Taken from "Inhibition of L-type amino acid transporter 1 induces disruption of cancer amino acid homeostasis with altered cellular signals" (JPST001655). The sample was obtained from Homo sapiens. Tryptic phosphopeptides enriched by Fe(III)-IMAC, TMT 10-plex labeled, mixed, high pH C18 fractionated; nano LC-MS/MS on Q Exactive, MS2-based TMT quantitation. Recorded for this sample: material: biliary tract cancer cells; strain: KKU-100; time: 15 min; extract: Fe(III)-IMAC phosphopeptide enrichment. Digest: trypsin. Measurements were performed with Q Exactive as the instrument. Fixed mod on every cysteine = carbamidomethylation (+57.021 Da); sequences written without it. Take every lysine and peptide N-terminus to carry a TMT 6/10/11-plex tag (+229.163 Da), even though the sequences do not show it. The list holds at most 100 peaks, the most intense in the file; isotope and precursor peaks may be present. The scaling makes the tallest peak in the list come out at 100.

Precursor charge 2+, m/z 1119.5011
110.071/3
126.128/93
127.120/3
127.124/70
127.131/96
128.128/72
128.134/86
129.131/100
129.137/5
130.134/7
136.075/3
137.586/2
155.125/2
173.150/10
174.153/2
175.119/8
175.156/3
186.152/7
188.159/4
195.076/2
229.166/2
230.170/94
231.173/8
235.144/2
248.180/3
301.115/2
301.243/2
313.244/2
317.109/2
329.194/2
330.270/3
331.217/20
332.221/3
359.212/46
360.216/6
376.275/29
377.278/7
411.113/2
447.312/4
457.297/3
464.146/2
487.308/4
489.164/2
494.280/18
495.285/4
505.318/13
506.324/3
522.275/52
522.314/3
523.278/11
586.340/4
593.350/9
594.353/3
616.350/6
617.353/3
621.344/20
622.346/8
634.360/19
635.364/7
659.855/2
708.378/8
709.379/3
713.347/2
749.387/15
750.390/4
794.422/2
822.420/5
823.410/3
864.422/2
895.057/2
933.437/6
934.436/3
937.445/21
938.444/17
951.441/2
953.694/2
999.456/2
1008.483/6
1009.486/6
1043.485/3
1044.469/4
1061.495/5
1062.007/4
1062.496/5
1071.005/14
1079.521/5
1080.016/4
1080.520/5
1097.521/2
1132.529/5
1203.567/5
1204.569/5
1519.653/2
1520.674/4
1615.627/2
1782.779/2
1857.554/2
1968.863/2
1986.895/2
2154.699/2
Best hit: EYVSNDAAQS(+79.97)DDEEK
Assignment confidence: near certain
Chemical formula: C84[13C]8H143N20[15N]2O40P
Calculated mass: 2236.9779 Da
Mass error: +4.4 ppm
Share of listed intensity explained: 88%
Bond coverage: 13 of 14
Protein: WD repeat-containing protein 44 (WDR44, Q5JSH3)
Organism: Homo sapiens
Peak assignments: reporter 126.13; reporter 127.12; reporter 127.12; reporter 127.13; reporter 128.13; reporter 128.13; reporter 129.13; reporter 129.14; reporter 130.13; imm Y 136.08; cleaved tag 230.17; cleaved tag M+1 231.17; internal-NDA 301.12; internal-SND 317.11; a1+ 331.22; a1+ M+1 332.22; b1+ 359.21; b1+ M+1 360.22; y1+ 376.28; y1+ M+1 377.28; y2-H2O+ 487.31; a2+ 494.28; a2+ M+1 495.29; y2+ 505.32; y2+ M+1 506.32; b2+ 522.28; b2+ M+1 523.28; a3+ 593.35; a3+ M+1 594.35; y3-H2O+ 616.35; y3-H2O+ M+1 617.35; b3+ 621.34; b3+ M+1 622.35; y3+ 634.36; y3+ M+1 635.36; b4+ 708.38; b4+ M+1 709.38; y4+ 749.39; y4+ M+1 750.39; a5+ 794.42; b5+ 822.42; y5+ 864.42; y6-H3PO4+ 933.44; y6-H3PO4+ M+1 934.44; b6+ 937.45; b6+ M+1 938.44; b7+ 1008.48; b7+ M+1 1009.49; b8+ 1079.52; b8+ M+1 1080.52; y8-H3PO4+ 1132.53; y9-H3PO4+ 1203.57; y9-H3PO4+ M+1 1204.57